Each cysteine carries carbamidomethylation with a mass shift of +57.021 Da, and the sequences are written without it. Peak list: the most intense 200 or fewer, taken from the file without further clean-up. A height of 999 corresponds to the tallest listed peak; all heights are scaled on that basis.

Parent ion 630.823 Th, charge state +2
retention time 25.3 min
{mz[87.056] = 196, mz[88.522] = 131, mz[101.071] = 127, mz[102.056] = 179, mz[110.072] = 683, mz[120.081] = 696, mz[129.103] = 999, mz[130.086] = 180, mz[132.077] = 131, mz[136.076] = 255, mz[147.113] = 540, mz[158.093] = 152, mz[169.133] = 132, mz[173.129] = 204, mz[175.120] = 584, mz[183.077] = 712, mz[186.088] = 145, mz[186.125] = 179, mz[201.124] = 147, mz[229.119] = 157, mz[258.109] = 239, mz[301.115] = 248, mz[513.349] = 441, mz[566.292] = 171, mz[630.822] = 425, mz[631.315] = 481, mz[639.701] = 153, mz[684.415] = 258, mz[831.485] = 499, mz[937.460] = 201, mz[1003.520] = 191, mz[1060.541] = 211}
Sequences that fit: {"[Acetyl]-SAGGDFGNPLRK": 0.99}
Share of listed intensity explained: 63%
Observed mass: 1259.631 Da
Residues whose order the peaks leave open: G4-D5, G7-N8, P9-R11
Peaks accounted for: N immonium 87.06, a1 102.06, F immonium 120.08, y1-18 129.10, y1-17 130.09, y1 147.11, b2-18 183.08, internal AGG 186.09, b3 258.11, internal AGGD 301.12, y4 513.35, y11^2 566.29, precursor^2 630.82, y6 684.42, y7 831.49, y9 1003.52, y10 1060.54

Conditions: Derived from Mus musculus. EVs isolated from conditioned media of GAN-KP cells; proteins analysed by LC-MS/MS on a Q Exactive and searched against SwissProt Mus musculus. Sample details: strain: GAN-KP gastric cancer cells; material: extracellular vesicles from conditioned medium. Proteins were subjected to digestion with trypsin. Analysis was carried out on Q Exactive.